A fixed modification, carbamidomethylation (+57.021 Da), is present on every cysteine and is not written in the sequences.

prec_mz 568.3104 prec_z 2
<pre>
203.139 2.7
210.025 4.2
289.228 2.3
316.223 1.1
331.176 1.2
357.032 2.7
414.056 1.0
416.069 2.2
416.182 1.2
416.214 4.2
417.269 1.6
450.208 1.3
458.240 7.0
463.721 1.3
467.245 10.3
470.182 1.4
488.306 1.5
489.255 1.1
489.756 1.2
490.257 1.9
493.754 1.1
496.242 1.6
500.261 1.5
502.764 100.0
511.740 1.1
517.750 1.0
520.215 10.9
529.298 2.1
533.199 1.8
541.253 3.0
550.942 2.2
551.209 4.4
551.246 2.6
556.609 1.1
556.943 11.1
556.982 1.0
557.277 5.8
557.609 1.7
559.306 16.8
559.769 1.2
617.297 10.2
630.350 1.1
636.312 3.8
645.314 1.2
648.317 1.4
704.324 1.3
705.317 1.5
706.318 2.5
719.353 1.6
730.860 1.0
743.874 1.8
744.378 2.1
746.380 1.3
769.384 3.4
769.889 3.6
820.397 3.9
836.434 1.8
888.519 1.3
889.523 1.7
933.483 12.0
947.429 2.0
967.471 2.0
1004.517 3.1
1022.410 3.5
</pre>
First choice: HAYYIATLAL
Probability: 0.95
Close rivals: n/a
Mods: none
Bond coverage: 5 of 9
Protein match: Adenylosuccinate lyase (purB, Q99SX9)
Location: 219-228
Observed mass: 1134.606 Da
Residues whose order the peaks leave open: H1-I5
Fragment matches: 203.139 y2 | 316.223 y3 | 417.269 y4 | 458.240 b8-H2O++ | 467.245 b8++ | 488.306 y5 | 493.754 b9-H2O++ | 502.764 b9++ | 559.306 parent-H2O++ | 648.317 b5 | 719.353 b6 | 820.397 b7 | 933.483 b8 | 1004.517 b9

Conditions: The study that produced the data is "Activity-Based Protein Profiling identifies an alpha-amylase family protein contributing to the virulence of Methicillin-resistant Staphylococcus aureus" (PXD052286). Taxonomy: Staphylococcus aureus. The sample: strain: USA300 JE2; material: cells; medium: tryptic soy agar with 100 mM MgCl2; time: 24 h growth; extract: streptavidin enrichment of probe-labelled proteins. Proteins were subjected to digestion with trypsin. The measurements used LTQ Orbitrap as the mass spectrometer and CID for fragmentation.